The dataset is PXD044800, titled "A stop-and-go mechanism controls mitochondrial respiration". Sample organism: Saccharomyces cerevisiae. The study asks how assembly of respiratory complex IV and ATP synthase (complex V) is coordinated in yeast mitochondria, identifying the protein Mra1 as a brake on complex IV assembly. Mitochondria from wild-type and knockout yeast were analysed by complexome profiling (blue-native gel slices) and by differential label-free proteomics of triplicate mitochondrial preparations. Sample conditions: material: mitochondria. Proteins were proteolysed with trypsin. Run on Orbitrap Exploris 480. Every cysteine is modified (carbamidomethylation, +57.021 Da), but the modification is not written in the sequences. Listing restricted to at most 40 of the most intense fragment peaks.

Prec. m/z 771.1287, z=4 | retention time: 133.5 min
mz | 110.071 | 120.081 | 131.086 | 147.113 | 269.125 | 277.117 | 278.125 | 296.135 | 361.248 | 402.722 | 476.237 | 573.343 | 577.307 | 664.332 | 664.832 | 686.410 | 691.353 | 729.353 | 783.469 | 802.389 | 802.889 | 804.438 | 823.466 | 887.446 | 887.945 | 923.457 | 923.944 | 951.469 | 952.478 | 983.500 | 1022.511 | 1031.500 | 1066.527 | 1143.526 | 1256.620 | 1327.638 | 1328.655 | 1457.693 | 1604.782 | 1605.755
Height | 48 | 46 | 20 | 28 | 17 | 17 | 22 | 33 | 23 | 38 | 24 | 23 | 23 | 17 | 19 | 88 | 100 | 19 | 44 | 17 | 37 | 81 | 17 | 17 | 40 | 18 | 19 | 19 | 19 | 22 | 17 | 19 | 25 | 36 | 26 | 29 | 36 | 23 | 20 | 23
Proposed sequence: ASHPAINLM[Oxidation]AGGTAGLFEALCCHPLDTIK
Confidence in the match: 0.99
PTMs: oxidation on M9
Share of listed intensity explained: 68%
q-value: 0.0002
Protein match: Succinate/fumarate mitochondrial transporter (SFC1, P33303)
Position in protein: 7-35
Species: Saccharomyces cerevisiae
Neutral mass: 3080.486 Da
Annotation: {"imm(H)": 110.07, "imm(F)": 120.08, "y1": 147.11, "internal FE": 277.12, "b3-18": 278.13, "b3": 296.14, "y3": 361.25, "b8(2+)": 402.72, "b9(2+)": 476.24, "b6": 577.31, "y11(2+)": 664.33, "y11(2+) M+1": 664.83, "y6": 686.41, "b7": 691.35, "y13(2+)": 802.39, "b8": 804.44, "y7": 823.47, "y15(2+)": 887.45, "b9": 951.47, "b9 M+1": 952.48, "y8": 983.50, "b10": 1022.51, "y9": 1143.53, "y10": 1256.62, "y11": 1327.64}